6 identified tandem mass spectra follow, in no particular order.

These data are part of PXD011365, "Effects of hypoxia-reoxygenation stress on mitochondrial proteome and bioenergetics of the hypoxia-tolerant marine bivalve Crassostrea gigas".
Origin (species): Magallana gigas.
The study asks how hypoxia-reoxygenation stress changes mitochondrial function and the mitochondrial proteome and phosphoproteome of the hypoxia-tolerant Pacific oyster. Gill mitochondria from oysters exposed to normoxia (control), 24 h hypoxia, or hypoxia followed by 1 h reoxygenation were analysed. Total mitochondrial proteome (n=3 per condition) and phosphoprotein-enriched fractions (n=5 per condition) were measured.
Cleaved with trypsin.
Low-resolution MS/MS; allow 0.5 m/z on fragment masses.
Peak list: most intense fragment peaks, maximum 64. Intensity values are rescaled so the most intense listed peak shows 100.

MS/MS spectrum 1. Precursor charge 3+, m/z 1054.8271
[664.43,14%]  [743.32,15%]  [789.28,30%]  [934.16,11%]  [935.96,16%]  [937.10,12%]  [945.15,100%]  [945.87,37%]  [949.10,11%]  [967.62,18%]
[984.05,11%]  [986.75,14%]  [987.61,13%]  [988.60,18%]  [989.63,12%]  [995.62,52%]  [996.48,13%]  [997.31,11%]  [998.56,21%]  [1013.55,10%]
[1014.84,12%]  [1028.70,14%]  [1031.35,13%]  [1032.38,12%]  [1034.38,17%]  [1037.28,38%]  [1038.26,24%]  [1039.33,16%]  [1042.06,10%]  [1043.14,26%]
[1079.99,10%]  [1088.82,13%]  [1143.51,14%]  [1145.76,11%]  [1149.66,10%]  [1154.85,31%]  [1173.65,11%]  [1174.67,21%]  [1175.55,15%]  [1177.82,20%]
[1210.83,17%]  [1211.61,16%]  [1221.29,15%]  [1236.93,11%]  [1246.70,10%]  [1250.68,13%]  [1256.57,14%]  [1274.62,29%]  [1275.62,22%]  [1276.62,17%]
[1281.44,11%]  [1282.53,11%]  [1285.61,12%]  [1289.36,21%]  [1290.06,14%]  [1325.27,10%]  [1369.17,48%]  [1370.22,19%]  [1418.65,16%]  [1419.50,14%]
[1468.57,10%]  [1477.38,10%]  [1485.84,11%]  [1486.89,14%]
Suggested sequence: MGAEAVLALMDATPNTPAC[+57.0215]VC[+57.0215]SLDGNQTVR (90%)
Theoretical neutral mass: 3161.4614 Da | Precursor error: -0.6 ppm | Cleavages seen: 7 of 29 | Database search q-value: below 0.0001 | Residues the ladder does not order: M1-A8, L9-M10, P14-V20, C21-L23, D24-R30
Fragment ions:
[664.43,14%] [unassigned]  [743.32,15%] [b8 or b15^2+]  [789.28,30%] [y7]  [934.16,11%] [unassigned]  [935.96,16%] [unassigned]  [937.10,12%] [unassigned]  [945.15,100%] [y17^2+]  [945.87,37%] [unassigned]  [949.10,11%] [unassigned]  [967.62,18%] [unassigned]
[984.05,11%] [unassigned]  [986.75,14%] [unassigned]  [987.61,13%] [unassigned]  [988.60,18%] [unassigned]  [989.63,12%] [unassigned]  [995.62,52%] [y18^2+]  [996.48,13%] [unassigned]  [997.31,11%] [unassigned]  [998.56,21%] [unassigned]  [1013.55,10%] [unassigned]
[1014.84,12%] [unassigned]  [1028.70,14%] [unassigned]  [1031.35,13%] [y19^2+]  [1032.38,12%] [unassigned]  [1034.38,17%] [unassigned]  [1037.28,38%] [unassigned]  [1038.26,24%] [unassigned]  [1039.33,16%] [unassigned]  [1042.06,10%] [unassigned]  [1043.14,26%] [unassigned]
[1079.99,10%] [unassigned]  [1088.82,13%] [y20^2+]  [1143.51,14%] [unassigned]  [1145.76,11%] [unassigned]  [1149.66,10%] [y10]  [1154.85,31%] [unassigned]  [1173.65,11%] [b12]  [1174.67,21%] [unassigned]  [1175.55,15%] [unassigned]  [1177.82,20%] [unassigned]
[1210.83,17%] [y22^2+]  [1211.61,16%] [unassigned]  [1221.29,15%] [unassigned]  [1236.93,11%] [unassigned]  [1246.70,10%] [unassigned]  [1250.68,13%] [unassigned]  [1256.57,14%] [b13-H2O]  [1274.62,29%] [b13]  [1275.62,22%] [b13 iso1]  [1276.62,17%] [unassigned]
[1281.44,11%] [unassigned]  [1282.53,11%] [unassigned]  [1285.61,12%] [unassigned]  [1289.36,21%] [unassigned]  [1290.06,14%] [unassigned]  [1325.27,10%] [unassigned]  [1369.17,48%] [unassigned]  [1370.22,19%] [unassigned]  [1418.65,16%] [unassigned]  [1419.50,14%] [unassigned]
[1468.57,10%] [unassigned]  [1477.38,10%] [unassigned]  [1485.84,11%] [b15 or b29-H2O^2+]  [1486.89,14%] [unassigned]

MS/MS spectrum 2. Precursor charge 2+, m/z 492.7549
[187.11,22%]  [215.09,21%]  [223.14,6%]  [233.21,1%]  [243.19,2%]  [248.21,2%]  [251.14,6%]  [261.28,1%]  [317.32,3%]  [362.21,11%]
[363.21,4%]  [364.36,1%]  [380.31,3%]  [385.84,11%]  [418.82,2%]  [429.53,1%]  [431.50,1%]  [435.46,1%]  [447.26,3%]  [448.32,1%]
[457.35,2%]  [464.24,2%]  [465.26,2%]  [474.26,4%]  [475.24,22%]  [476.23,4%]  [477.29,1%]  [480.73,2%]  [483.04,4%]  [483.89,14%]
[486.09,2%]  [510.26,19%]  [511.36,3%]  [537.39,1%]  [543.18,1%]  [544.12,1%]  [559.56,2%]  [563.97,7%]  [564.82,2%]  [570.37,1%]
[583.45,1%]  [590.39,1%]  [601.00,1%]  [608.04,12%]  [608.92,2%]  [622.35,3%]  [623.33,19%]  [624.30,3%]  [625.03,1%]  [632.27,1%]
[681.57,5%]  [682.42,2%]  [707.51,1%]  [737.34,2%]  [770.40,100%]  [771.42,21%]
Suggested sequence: DVFIFDTK (99%)
Theoretical neutral mass: 983.4964 Da | Precursor error: -1.2 ppm | Cleavages seen: 5 of 7 | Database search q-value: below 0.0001 | Residues the ladder does not order: D1-V2, T7-K8
Fragment ions:
[187.11,22%] [a2]  [215.09,21%] [b2]  [223.14,6%] [unassigned]  [233.21,1%] [unassigned]  [243.19,2%] [unassigned]  [248.21,2%] [y2]  [251.14,6%] [unassigned]  [261.28,1%] [unassigned]  [317.32,3%] [unassigned]  [362.21,11%] [b3]
[363.21,4%] [y3]  [364.36,1%] [unassigned]  [380.31,3%] [unassigned]  [385.84,11%] [y6^2+]  [418.82,2%] [unassigned]  [429.53,1%] [unassigned]  [431.50,1%] [unassigned]  [435.46,1%] [unassigned]  [447.26,3%] [a4]  [448.32,1%] [unassigned]
[457.35,2%] [unassigned]  [464.24,2%] [unassigned]  [465.26,2%] [unassigned]  [474.26,4%] [unassigned]  [475.24,22%] [b4]  [476.23,4%] [b4 iso1]  [477.29,1%] [unassigned]  [480.73,2%] [unassigned]  [483.04,4%] [unassigned]  [483.89,14%] [parent-H2O^2+]
[486.09,2%] [unassigned]  [510.26,19%] [y4]  [511.36,3%] [y4 iso1]  [537.39,1%] [unassigned]  [543.18,1%] [unassigned]  [544.12,1%] [unassigned]  [559.56,2%] [unassigned]  [563.97,7%] [unassigned]  [564.82,2%] [unassigned]  [570.37,1%] [unassigned]
[583.45,1%] [unassigned]  [590.39,1%] [unassigned]  [601.00,1%] [unassigned]  [608.04,12%] [unassigned]  [608.92,2%] [unassigned]  [622.35,3%] [b5]  [623.33,19%] [y5]  [624.30,3%] [y5 iso1]  [625.03,1%] [unassigned]  [632.27,1%] [unassigned]
[681.57,5%] [unassigned]  [682.42,2%] [unassigned]  [707.51,1%] [unassigned]  [737.34,2%] [b6]  [770.40,100%] [y6]  [771.42,21%] [y6 iso1]

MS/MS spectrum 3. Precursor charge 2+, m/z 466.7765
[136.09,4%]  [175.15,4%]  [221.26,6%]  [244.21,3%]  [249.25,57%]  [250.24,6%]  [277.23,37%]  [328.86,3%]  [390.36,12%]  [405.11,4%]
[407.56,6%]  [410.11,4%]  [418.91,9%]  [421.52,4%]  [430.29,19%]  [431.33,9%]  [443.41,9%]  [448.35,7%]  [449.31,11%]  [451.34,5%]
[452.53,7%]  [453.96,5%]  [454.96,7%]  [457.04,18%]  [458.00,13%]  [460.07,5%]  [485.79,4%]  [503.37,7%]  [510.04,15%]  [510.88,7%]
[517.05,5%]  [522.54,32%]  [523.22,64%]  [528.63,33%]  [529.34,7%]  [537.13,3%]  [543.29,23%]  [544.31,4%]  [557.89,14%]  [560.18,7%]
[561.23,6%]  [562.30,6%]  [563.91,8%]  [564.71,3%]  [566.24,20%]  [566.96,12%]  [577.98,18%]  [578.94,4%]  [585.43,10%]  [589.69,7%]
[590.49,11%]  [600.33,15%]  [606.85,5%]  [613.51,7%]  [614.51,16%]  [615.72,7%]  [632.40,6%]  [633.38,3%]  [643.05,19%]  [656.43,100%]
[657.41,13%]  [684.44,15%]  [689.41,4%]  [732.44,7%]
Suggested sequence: YIIIGEPK (98%)
Theoretical neutral mass: 931.5379 Da | Precursor error: +0.6 ppm | Cleavages seen: 4 of 7 | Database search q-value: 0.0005 | Residues the ladder does not order: Y1-I2, G5-E6, P7-K8
Fragment ions:
[136.09,4%] [unassigned]  [175.15,4%] [unassigned]  [221.26,6%] [unassigned]  [244.21,3%] [y2]  [249.25,57%] [a2]  [250.24,6%] [unassigned]  [277.23,37%] [b2]  [328.86,3%] [unassigned]  [390.36,12%] [b3]  [405.11,4%] [unassigned]
[407.56,6%] [unassigned]  [410.11,4%] [unassigned]  [418.91,9%] [unassigned]  [421.52,4%] [unassigned]  [430.29,19%] [y4]  [431.33,9%] [unassigned]  [443.41,9%] [unassigned]  [448.35,7%] [unassigned]  [449.31,11%] [unassigned]  [451.34,5%] [unassigned]
[452.53,7%] [unassigned]  [453.96,5%] [unassigned]  [454.96,7%] [unassigned]  [457.04,18%] [unassigned]  [458.00,13%] [unassigned]  [460.07,5%] [unassigned]  [485.79,4%] [unassigned]  [503.37,7%] [b4]  [510.04,15%] [unassigned]  [510.88,7%] [unassigned]
[517.05,5%] [unassigned]  [522.54,32%] [unassigned]  [523.22,64%] [unassigned]  [528.63,33%] [unassigned]  [529.34,7%] [unassigned]  [537.13,3%] [unassigned]  [543.29,23%] [y5]  [544.31,4%] [y5 iso1]  [557.89,14%] [unassigned]  [560.18,7%] [unassigned]
[561.23,6%] [unassigned]  [562.30,6%] [unassigned]  [563.91,8%] [unassigned]  [564.71,3%] [unassigned]  [566.24,20%] [unassigned]  [566.96,12%] [unassigned]  [577.98,18%] [unassigned]  [578.94,4%] [unassigned]  [585.43,10%] [unassigned]  [589.69,7%] [unassigned]
[590.49,11%] [unassigned]  [600.33,15%] [unassigned]  [606.85,5%] [unassigned]  [613.51,7%] [unassigned]  [614.51,16%] [unassigned]  [615.72,7%] [unassigned]  [632.40,6%] [unassigned]  [633.38,3%] [unassigned]  [643.05,19%] [unassigned]  [656.43,100%] [y6]
[657.41,13%] [y6 iso1]  [684.44,15%] [unassigned]  [689.41,4%] [b6]  [732.44,7%] [unassigned]

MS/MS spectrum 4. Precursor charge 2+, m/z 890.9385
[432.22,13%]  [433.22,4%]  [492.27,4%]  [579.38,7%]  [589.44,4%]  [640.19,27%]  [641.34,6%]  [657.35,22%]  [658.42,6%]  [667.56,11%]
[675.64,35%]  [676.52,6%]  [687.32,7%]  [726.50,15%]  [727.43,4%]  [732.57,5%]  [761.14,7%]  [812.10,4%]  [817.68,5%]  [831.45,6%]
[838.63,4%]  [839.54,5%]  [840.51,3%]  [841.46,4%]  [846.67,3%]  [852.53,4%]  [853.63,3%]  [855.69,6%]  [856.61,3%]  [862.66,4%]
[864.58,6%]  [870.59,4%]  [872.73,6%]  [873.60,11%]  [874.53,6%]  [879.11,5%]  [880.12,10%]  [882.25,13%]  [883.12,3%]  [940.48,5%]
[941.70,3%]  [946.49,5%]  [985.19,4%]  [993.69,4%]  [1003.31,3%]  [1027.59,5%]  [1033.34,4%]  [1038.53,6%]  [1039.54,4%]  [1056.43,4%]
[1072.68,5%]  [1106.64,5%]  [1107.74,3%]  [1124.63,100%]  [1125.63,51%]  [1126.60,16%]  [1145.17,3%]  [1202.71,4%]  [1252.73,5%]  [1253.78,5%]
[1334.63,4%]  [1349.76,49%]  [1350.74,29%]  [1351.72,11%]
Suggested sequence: MEGNPQPSTLFSFAVR (99%)
Theoretical neutral mass: 1779.8614 Da | Precursor error: +0.6 ppm | Cleavages seen: 9 of 15 | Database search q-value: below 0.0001 | Residues the ladder does not order: M1-N4, F13-R16
Fragment ions:
[432.22,13%] [b4]  [433.22,4%] [b4 iso1]  [492.27,4%] [y4]  [579.38,7%] [y5]  [589.44,4%] [unassigned]  [640.19,27%] [b6-NH3]  [641.34,6%] [b6-NH3 iso1]  [657.35,22%] [b6]  [658.42,6%] [b6 iso1]  [667.56,11%] [unassigned]
[675.64,35%] [y12^2+]  [676.52,6%] [unassigned]  [687.32,7%] [unassigned]  [726.50,15%] [y6]  [727.43,4%] [y6 iso1]  [732.57,5%] [unassigned]  [761.14,7%] [unassigned]  [812.10,4%] [unassigned]  [817.68,5%] [unassigned]  [831.45,6%] [unassigned]
[838.63,4%] [unassigned]  [839.54,5%] [y7]  [840.51,3%] [y7 iso1]  [841.46,4%] [b8]  [846.67,3%] [unassigned]  [852.53,4%] [unassigned]  [853.63,3%] [unassigned]  [855.69,6%] [unassigned]  [856.61,3%] [unassigned]  [862.66,4%] [unassigned]
[864.58,6%] [unassigned]  [870.59,4%] [unassigned]  [872.73,6%] [unassigned]  [873.60,11%] [unassigned]  [874.53,6%] [unassigned]  [879.11,5%] [unassigned]  [880.12,10%] [unassigned]  [882.25,13%] [parent-H2O^2+]  [883.12,3%] [unassigned]  [940.48,5%] [y8]
[941.70,3%] [unassigned]  [946.49,5%] [unassigned]  [985.19,4%] [unassigned]  [993.69,4%] [unassigned]  [1003.31,3%] [unassigned]  [1027.59,5%] [y9]  [1033.34,4%] [unassigned]  [1038.53,6%] [b10-NH3]  [1039.54,4%] [b10-NH3 iso1]  [1056.43,4%] [unassigned]
[1072.68,5%] [unassigned]  [1106.64,5%] [y10-H2O]  [1107.74,3%] [y10-H2O iso1]  [1124.63,100%] [y10]  [1125.63,51%] [y10 iso1]  [1126.60,16%] [unassigned]  [1145.17,3%] [unassigned]  [1202.71,4%] [b11]  [1252.73,5%] [y11]  [1253.78,5%] [unassigned]
[1334.63,4%] [unassigned]  [1349.76,49%] [y12]  [1350.74,29%] [y12 iso1]  [1351.72,11%] [unassigned]

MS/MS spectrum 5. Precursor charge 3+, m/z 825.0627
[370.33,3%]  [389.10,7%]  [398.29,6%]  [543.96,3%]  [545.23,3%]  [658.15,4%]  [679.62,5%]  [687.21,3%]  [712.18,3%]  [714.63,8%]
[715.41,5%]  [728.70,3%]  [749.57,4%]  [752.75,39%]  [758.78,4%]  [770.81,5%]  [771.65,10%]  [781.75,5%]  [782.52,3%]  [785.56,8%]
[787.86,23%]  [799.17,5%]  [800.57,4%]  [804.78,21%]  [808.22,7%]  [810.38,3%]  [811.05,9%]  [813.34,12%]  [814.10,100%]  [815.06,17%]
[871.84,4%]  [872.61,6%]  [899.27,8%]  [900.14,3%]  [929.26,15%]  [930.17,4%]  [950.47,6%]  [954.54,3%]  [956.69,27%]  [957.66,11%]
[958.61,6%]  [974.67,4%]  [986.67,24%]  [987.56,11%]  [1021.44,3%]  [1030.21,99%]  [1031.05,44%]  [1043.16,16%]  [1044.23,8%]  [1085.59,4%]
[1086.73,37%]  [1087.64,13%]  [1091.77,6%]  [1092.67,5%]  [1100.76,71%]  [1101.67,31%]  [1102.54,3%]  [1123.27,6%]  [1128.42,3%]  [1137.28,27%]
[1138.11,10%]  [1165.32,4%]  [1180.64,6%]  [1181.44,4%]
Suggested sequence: IC[+57.0215]DLDNDSILNDGEVHQFQLK (99%)
Theoretical neutral mass: 2472.1591 Da | Precursor error: +2.9 ppm | Cleavages seen: 9 of 20 | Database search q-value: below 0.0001 | Residues the ladder does not order: N6-D7, S8-D12, G13-E14, H16-K21
Fragment ions:
[370.33,3%] [unassigned]  [389.10,7%] [b3]  [398.29,6%] [unassigned]  [543.96,3%] [unassigned]  [545.23,3%] [unassigned]  [658.15,4%] [unassigned]  [679.62,5%] [unassigned]  [687.21,3%] [unassigned]  [712.18,3%] [unassigned]  [714.63,8%] [unassigned]
[715.41,5%] [unassigned]  [728.70,3%] [unassigned]  [749.57,4%] [unassigned]  [752.75,39%] [unassigned]  [758.78,4%] [unassigned]  [770.81,5%] [unassigned]  [771.65,10%] [unassigned]  [781.75,5%] [unassigned]  [782.52,3%] [unassigned]  [785.56,8%] [unassigned]
[787.86,23%] [b14^2+]  [799.17,5%] [unassigned]  [800.57,4%] [y6]  [804.78,21%] [unassigned]  [808.22,7%] [unassigned]  [810.38,3%] [unassigned]  [811.05,9%] [unassigned]  [813.34,12%] [unassigned]  [814.10,100%] [y14^2+]  [815.06,17%] [unassigned]
[871.84,4%] [unassigned]  [872.61,6%] [unassigned]  [899.27,8%] [y7]  [900.14,3%] [y7 iso1]  [929.26,15%] [y16^2+]  [930.17,4%] [unassigned]  [950.47,6%] [unassigned]  [954.54,3%] [unassigned]  [956.69,27%] [unassigned]  [957.66,11%] [unassigned]
[958.61,6%] [unassigned]  [974.67,4%] [unassigned]  [986.67,24%] [y17^2+]  [987.56,11%] [unassigned]  [1021.44,3%] [unassigned]  [1030.21,99%] [unassigned]  [1031.05,44%] [unassigned]  [1043.16,16%] [y18^2+]  [1044.23,8%] [unassigned]  [1085.59,4%] [y9]
[1086.73,37%] [unassigned]  [1087.64,13%] [unassigned]  [1091.77,6%] [unassigned]  [1092.67,5%] [unassigned]  [1100.76,71%] [y19^2+]  [1101.67,31%] [unassigned]  [1102.54,3%] [unassigned]  [1123.27,6%] [unassigned]  [1128.42,3%] [unassigned]  [1137.28,27%] [unassigned]
[1138.11,10%] [unassigned]  [1165.32,4%] [unassigned]  [1180.64,6%] [y20^2+]  [1181.44,4%] [unassigned]

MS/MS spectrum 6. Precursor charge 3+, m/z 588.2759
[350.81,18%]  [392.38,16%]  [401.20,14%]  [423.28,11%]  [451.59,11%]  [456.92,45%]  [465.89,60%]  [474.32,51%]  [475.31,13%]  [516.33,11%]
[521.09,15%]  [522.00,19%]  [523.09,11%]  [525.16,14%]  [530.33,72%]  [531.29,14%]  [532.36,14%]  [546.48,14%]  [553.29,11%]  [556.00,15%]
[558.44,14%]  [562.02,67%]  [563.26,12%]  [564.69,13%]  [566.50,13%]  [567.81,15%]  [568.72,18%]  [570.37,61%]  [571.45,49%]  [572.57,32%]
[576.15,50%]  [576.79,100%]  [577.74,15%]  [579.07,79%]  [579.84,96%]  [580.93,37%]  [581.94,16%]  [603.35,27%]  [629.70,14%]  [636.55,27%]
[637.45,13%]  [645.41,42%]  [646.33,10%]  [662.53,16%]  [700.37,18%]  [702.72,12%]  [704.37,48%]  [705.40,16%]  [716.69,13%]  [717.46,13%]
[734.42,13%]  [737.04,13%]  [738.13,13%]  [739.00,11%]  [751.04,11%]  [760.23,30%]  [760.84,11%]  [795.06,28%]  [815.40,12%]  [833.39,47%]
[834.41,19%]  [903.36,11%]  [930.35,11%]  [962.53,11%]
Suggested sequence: RHEYNTEETEWLR (99%)
Theoretical neutral mass: 1761.8071 Da | Precursor error: -0.7 ppm | Cleavages seen: 7 of 12 | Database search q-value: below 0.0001 | Residues the ladder does not order: R1-E3, Y4-N5, W11-R13
Fragment ions:
[350.81,18%] [b5^2+]  [392.38,16%] [unassigned]  [401.20,14%] [b6^2+]  [423.28,11%] [b3]  [451.59,11%] [unassigned]  [456.92,45%] [b7-H2O^2+]  [465.89,60%] [b7^2+]  [474.32,51%] [y3]  [475.31,13%] [y3 iso1]  [516.33,11%] [unassigned]
[521.09,15%] [unassigned]  [522.00,19%] [unassigned]  [523.09,11%] [unassigned]  [525.16,14%] [unassigned]  [530.33,72%] [unassigned]  [531.29,14%] [unassigned]  [532.36,14%] [y8^2+]  [546.48,14%] [unassigned]  [553.29,11%] [unassigned]  [556.00,15%] [unassigned]
[558.44,14%] [unassigned]  [562.02,67%] [unassigned]  [563.26,12%] [unassigned]  [564.69,13%] [unassigned]  [566.50,13%] [unassigned]  [567.81,15%] [unassigned]  [568.72,18%] [unassigned]  [570.37,61%] [unassigned]  [571.45,49%] [unassigned]  [572.57,32%] [unassigned]
[576.15,50%] [unassigned]  [576.79,100%] [unassigned]  [577.74,15%] [unassigned]  [579.07,79%] [unassigned]  [579.84,96%] [unassigned]  [580.93,37%] [unassigned]  [581.94,16%] [unassigned]  [603.35,27%] [y4]  [629.70,14%] [unassigned]  [636.55,27%] [unassigned]
[637.45,13%] [unassigned]  [645.41,42%] [b10^2+]  [646.33,10%] [unassigned]  [662.53,16%] [unassigned]  [700.37,18%] [b5]  [702.72,12%] [unassigned]  [704.37,48%] [y5]  [705.40,16%] [y5 iso1]  [716.69,13%] [unassigned]  [717.46,13%] [unassigned]
[734.42,13%] [unassigned]  [737.04,13%] [unassigned]  [738.13,13%] [unassigned]  [739.00,11%] [unassigned]  [751.04,11%] [unassigned]  [760.23,30%] [unassigned]  [760.84,11%] [unassigned]  [795.06,28%] [b12^2+ or y12-H2O^2+]  [815.40,12%] [unassigned]  [833.39,47%] [y6]
[834.41,19%] [y6 iso1]  [903.36,11%] [unassigned]  [930.35,11%] [b7]  [962.53,11%] [y7]